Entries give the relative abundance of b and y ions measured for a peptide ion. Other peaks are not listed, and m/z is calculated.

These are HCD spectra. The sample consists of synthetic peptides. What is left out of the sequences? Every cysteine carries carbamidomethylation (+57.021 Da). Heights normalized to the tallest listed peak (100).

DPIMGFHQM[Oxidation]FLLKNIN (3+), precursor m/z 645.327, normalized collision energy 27
mz:133.061 ab:21 <y1>; mz:213.087 ab:49 <b2>; mz:246.145 ab:6 <y2>; mz:326.171 ab:62 <b3>; mz:360.188 ab:5 <y3>; mz:457.212 ab:13 <b4>; mz:463.713 ab:3 <b8(2+)>; mz:488.283 ab:12 <y4>
mz:514.233 ab:3 <b5>; mz:537.231 ab:5 <b9(2+)>; mz:568.810 ab:2 <y9(2+)>; mz:610.765 ab:3 <b10(2+)>; mz:637.340 ab:12 <y10(2+)>; mz:667.307 ab:4 <b11(2+)>; mz:710.874 ab:8 <y11(2+)>; mz:714.451 ab:7 <y6>
mz:723.849 ab:2 <b12(2+)>; mz:739.385 ab:82 <y12(2+)>; mz:787.897 ab:7 <b13(2+)>; mz:804.905 ab:100 <y13(2+)>; mz:844.918 ab:5 <b14(2+)>; mz:861.447 ab:31 <y14(2+)>; mz:901.460 ab:2 <b15(2+)>; mz:1136.613 ab:1 <y9>

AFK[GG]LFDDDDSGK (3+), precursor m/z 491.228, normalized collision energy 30
mz:147.113 ab:11 <y1>; mz:204.134 ab:16 <y2>; mz:219.113 ab:19 <b2>; mz:287.671 ab:3 <b4(2+)>; mz:291.166 ab:32 <y3>; mz:406.193 ab:27 <y4>; mz:449.675 ab:5 <y8(2+)>; mz:461.251 ab:23 <b3>
mz:521.220 ab:35 <y5>; mz:574.335 ab:36 <b4>; mz:627.286 ab:14 <y10(2+)>; mz:636.247 ab:61 <y6>; mz:721.403 ab:5 <b5>; mz:751.274 ab:100 <y7>; mz:898.342 ab:43 <y8>; mz:1011.427 ab:17 <y9>

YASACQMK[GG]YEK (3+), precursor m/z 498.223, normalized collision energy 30
mz:147.113 ab:46 <y1>; mz:235.108 ab:60 <b2>; mz:276.155 ab:27 <y2>; mz:322.140 ab:8 <b3>; mz:393.177 ab:6 <b4>; mz:406.702 ab:5 <y5(2+)>; mz:439.219 ab:80 <y3>; mz:550.747 ab:68 <y7(2+)>
mz:553.208 ab:5 <b5>; mz:586.265 ab:32 <y8(2+)>; mz:629.781 ab:37 <y9(2+)>; mz:665.300 ab:26 <y10(2+)>; mz:681.357 ab:100 <y4>; mz:812.397 ab:88 <y5>; mz:940.456 ab:50 <y6>; mz:1100.486 ab:31 <y7>
mz:1171.523 ab:6 <y8>

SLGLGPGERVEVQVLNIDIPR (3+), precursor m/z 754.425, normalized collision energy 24
mz:201.123 ab:11 <b2>; mz:258.145 ab:21 <b3>; mz:272.172 ab:10 <y2>; mz:371.229 ab:9 <b4>; mz:385.256 ab:10 <y3>; mz:420.751 ab:3 <y7(2+)>; mz:428.250 ab:8 <b5>; mz:470.285 ab:1 <y8(2+)>
mz:500.283 ab:15 <y4>; mz:534.314 ab:2 <y9(2+)>; mz:548.293 ab:3 <b11(2+)>; mz:583.848 ab:2 <y10(2+)>; mz:597.828 ab:4 <b12(2+)>; mz:613.367 ab:9 <y5>; mz:661.857 ab:24 <b13(2+)>; mz:711.391 ab:25 <b14(2+)>
mz:727.410 ab:31 <y6>; mz:767.933 ab:8 <b15(2+)>; mz:775.954 ab:3 <y13(2+)>; mz:824.954 ab:7 <b16(2+)>; mz:840.494 ab:28 <y7>; mz:867.468 ab:2 <b9>; mz:881.497 ab:8 <b17(2+)>; mz:917.513 ab:59 <y16(2+)>
mz:939.010 ab:5 <b18(2+)>; mz:939.562 ab:13 <y8>; mz:946.023 ab:100 <y17(2+)>; mz:995.552 ab:3 <b19(2+)>; mz:1002.565 ab:7 <y18(2+)>; mz:1031.076 ab:47 <y19(2+)>; mz:1067.621 ab:4 <y9>; mz:1095.579 ab:4 <b11>
mz:1166.689 ab:1 <y10>; mz:1194.648 ab:7 <b12>; mz:1322.706 ab:3 <b13>; mz:1421.775 ab:3 <b14>

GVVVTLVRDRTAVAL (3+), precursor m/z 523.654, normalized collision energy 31
mz:132.102 ab:6 <y1>; mz:157.097 ab:11 <b2>; mz:203.139 ab:3 <y2>; mz:256.166 ab:6 <b3>; mz:557.341 ab:3 <y10(2+)>; mz:607.864 ab:34 <y11(2+)>; mz:630.393 ab:2 <y6>; mz:634.378 ab:2 <b12(2+)>
mz:657.399 ab:58 <y12(2+)>; mz:683.912 ab:7 <b13(2+)>; mz:706.933 ab:100 <y13(2+)>; mz:719.430 ab:10 <b14(2+)>

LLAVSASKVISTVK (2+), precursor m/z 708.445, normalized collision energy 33
mz:147.113 ab:20 <y1>; mz:227.175 ab:100 <b2>; mz:246.181 ab:9 <y2>; mz:298.213 ab:99 <b3>; mz:347.229 ab:6 <y3>; mz:397.281 ab:8 <b4>; mz:434.261 ab:21 <y4>; mz:466.792 ab:4 <y9(2+)>
mz:484.313 ab:4 <b5>; mz:510.308 ab:28 <y10(2+)>; mz:547.345 ab:17 <y5>; mz:555.350 ab:3 <b6>; mz:559.843 ab:34 <y11(2+)>; mz:595.361 ab:70 <y12(2+)>; mz:642.382 ab:2 <b7>; mz:646.413 ab:15 <y6>
mz:651.903 ab:28 <y13(2+)>; mz:770.477 ab:3 <b8>; mz:774.508 ab:10 <y7>; mz:861.540 ab:28 <y8>; mz:869.545 ab:9 <b9>; mz:932.578 ab:27 <y9>; mz:982.630 ab:5 <b10>; mz:1019.610 ab:93 <y10>
mz:1069.662 ab:2 <b11>; mz:1118.678 ab:26 <y11>; mz:1170.709 ab:2 <b12>; mz:1189.715 ab:41 <y12>; mz:1269.778 ab:2 <b13>

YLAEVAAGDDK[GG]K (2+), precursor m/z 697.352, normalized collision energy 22
mz:147.113 ab:6 <y1>; mz:277.155 ab:36 <b2>; mz:348.192 ab:20 <b3>; mz:389.251 ab:16 <y2>; mz:459.238 ab:4 <y8(2+)>; mz:477.234 ab:31 <b4>; mz:504.278 ab:6 <y3>; mz:559.278 ab:34 <y10(2+)>
mz:576.303 ab:30 <b5>; mz:615.820 ab:7 <y11(2+)>; mz:619.305 ab:12 <y4>; mz:647.340 ab:22 <b6>; mz:676.326 ab:63 <y5>; mz:718.377 ab:21 <b7>; mz:747.363 ab:62 <y6>; mz:775.398 ab:4 <b8>
mz:818.400 ab:100 <y7>; mz:890.425 ab:4 <b9>; mz:917.469 ab:43 <y8>; mz:1005.452 ab:6 <b10>; mz:1046.511 ab:27 <y9>; mz:1117.548 ab:55 <y10>; mz:1247.590 ab:6 <b11>

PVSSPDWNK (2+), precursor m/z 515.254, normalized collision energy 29
mz:147.113 ab:9 <y1>; mz:197.128 ab:27 <b2>; mz:261.156 ab:18 <y2>; mz:284.160 ab:8 <b3>; mz:371.193 ab:3 <b4>; mz:447.235 ab:12 <y3>; mz:466.727 ab:22 <y8(2+)>; mz:562.262 ab:2 <y4>
mz:583.272 ab:5 <b6>; mz:659.315 ab:27 <y5>; mz:746.347 ab:13 <y6>; mz:769.352 ab:1 <b7>; mz:833.379 ab:100 <y7>; mz:932.447 ab:25 <y8>

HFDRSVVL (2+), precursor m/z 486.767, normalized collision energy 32
mz:132.102 ab:20 <y1>; mz:231.170 ab:9 <y2>; mz:278.635 ab:4 <b4(2+)>; mz:285.135 ab:16 <b2>; mz:322.151 ab:21 <b5(2+)>; mz:371.685 ab:46 <b6(2+)>; mz:400.162 ab:2 <b3>; mz:421.219 ab:32 <b7(2+)>
mz:573.372 ab:13 <y5>; mz:643.295 ab:6 <b5>; mz:688.399 ab:39 <y6>; mz:742.363 ab:36 <b6>; mz:835.467 ab:100 <y7>; mz:841.432 ab:15 <b7>

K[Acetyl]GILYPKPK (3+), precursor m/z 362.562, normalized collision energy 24
mz:147.113 ab:3 <y1>; mz:171.113 ab:5 <b3(2+)>; mz:228.134 ab:12 <b2>; mz:235.160 ab:31 <y4(2+)>; mz:244.166 ab:63 <y2>; mz:316.692 ab:6 <y5(2+)>; mz:341.218 ab:95 <b3>; mz:372.261 ab:11 <y3>
mz:373.234 ab:2 <y6(2+)>; mz:429.776 ab:2 <y7(2+)>; mz:454.302 ab:55 <b4>; mz:458.287 ab:9 <y8(2+)>; mz:469.313 ab:100 <y4>; mz:617.366 ab:6 <b5>; mz:632.377 ab:15 <y5>; mz:745.461 ab:11 <y6>

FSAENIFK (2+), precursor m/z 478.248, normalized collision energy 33
mz:147.113 ab:17 <y1>; mz:235.108 ab:23 <b2>; mz:261.158 ab:2 <y4(2+)>; mz:294.181 ab:46 <y2>; mz:407.265 ab:12 <y3>; mz:435.187 ab:2 <b4>; mz:521.308 ab:21 <y4>; mz:549.230 ab:4 <b5>
mz:650.351 ab:22 <y5>; mz:662.314 ab:5 <b6>; mz:721.388 ab:78 <y6>; mz:808.420 ab:100 <y7>

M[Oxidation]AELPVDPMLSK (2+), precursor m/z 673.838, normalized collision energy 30
mz:147.113 ab:5 <y1>; mz:219.080 ab:61 <b2>; mz:234.145 ab:12 <y2>; mz:347.229 ab:6 <y3>; mz:348.122 ab:72 <b3>; mz:443.739 ab:7 <y8(2+)>; mz:461.206 ab:12 <b4>; mz:500.281 ab:2 <y9(2+)>
mz:575.322 ab:54 <y5>; mz:657.328 ab:1 <b6>; mz:690.349 ab:9 <y6>; mz:789.417 ab:4 <y7>; mz:886.470 ab:100 <y8>; mz:999.554 ab:23 <y9>; mz:1128.597 ab:11 <y10>; mz:1199.634 ab:4 <y11>

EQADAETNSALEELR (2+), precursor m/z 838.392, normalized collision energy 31
mz:175.119 ab:16 <y1>; mz:258.108 ab:42 <b2>; mz:288.203 ab:24 <y2>; mz:329.146 ab:8 <b3>; mz:417.246 ab:20 <y3>; mz:444.173 ab:4 <b4>; mz:515.210 ab:5 <b5>; mz:546.288 ab:26 <y4>
mz:644.252 ab:4 <b6>; mz:659.372 ab:24 <y5>; mz:730.409 ab:26 <y6>; mz:817.441 ab:36 <y7>; mz:931.484 ab:49 <y8>; mz:946.375 ab:1 <b9>; mz:1032.532 ab:100 <y9>; mz:1161.575 ab:67 <y10>
mz:1232.612 ab:47 <y11>; mz:1347.639 ab:43 <y12>; mz:1418.676 ab:56 <y13>

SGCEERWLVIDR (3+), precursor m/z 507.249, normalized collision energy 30
mz:145.061 ab:18 <b2>; mz:175.119 ab:39 <y1>; mz:251.653 ab:2 <y4(2+)>; mz:290.146 ab:7 <y2>; mz:305.091 ab:10 <b3>; mz:360.142 ab:2 <b6(2+)>; mz:403.230 ab:47 <y3>; mz:479.285 ab:16 <y7(2+)>
mz:502.298 ab:68 <y4>; mz:509.724 ab:2 <b8(2+)>; mz:543.806 ab:38 <y8(2+)>; mz:608.328 ab:78 <y9(2+)>; mz:615.382 ab:13 <y5>; mz:688.343 ab:100 <y10(2+)>; mz:716.854 ab:64 <y11(2+)>; mz:719.278 ab:9 <b6>
mz:801.462 ab:7 <y6>; mz:905.357 ab:14 <b7>; mz:1018.441 ab:6 <b8>